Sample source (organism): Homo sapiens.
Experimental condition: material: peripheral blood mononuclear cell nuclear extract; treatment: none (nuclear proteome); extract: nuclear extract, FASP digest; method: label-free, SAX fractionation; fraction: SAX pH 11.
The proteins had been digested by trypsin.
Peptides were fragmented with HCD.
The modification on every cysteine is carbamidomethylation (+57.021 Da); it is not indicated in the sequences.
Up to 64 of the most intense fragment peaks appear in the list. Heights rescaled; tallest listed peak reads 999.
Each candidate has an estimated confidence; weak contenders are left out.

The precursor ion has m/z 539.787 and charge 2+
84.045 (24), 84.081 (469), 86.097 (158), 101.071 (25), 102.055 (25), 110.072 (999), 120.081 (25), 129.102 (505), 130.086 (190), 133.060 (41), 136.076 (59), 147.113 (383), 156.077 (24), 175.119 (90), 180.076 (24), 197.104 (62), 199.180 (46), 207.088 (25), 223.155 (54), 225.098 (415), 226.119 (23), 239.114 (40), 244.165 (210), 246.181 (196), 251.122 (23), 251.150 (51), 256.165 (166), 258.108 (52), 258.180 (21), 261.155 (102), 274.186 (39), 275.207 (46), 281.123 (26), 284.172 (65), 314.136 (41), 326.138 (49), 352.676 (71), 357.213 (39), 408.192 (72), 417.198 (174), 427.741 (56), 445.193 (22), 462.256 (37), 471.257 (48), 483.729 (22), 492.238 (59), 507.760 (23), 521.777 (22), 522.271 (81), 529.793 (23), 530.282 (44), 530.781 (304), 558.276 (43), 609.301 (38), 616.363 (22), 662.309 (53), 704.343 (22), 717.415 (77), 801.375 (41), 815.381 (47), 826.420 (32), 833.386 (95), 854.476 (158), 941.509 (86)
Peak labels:
immonium E-H2O 84.05
immonium K-NH3 84.08
immonium L/I 86.10
immonium Q 101.07
immonium E 102.06
immonium H 110.07
y1-H2O 129.10
y1-NH3 130.09
y1 147.11
a2 197.10
b2-H2O 207.09
b2 225.10
int HT 239.11
y2 246.18
int QE 258.11
b6 2+ 352.68
y3-H2O 357.21
b7-H2O 2+ 408.19
b7 2+ 417.20
y7 2+ 427.74
b4-H2O 445.19
y8-H2O 2+ 462.26
y8 2+ 471.26
precursor-H2O 2+ 530.78
b5-H2O 558.28
y5 616.36
b6 704.34
y6 717.42
b7-H2O 815.38
b7 833.39
y7 854.48
y8 941.51
Best match: HSHTLQEVK, 99%
Formula: C46H75N15O15 | Calculated monoisotopic mass: 1077.5567 Da | Explained intensity: 75% | From protein: Granzyme B (GZMB, P10144) | Location: 156-164 | Organism: Homo sapiens | Neutral mass: 1077.559 Da | Stretches of unproven order: L5-Q6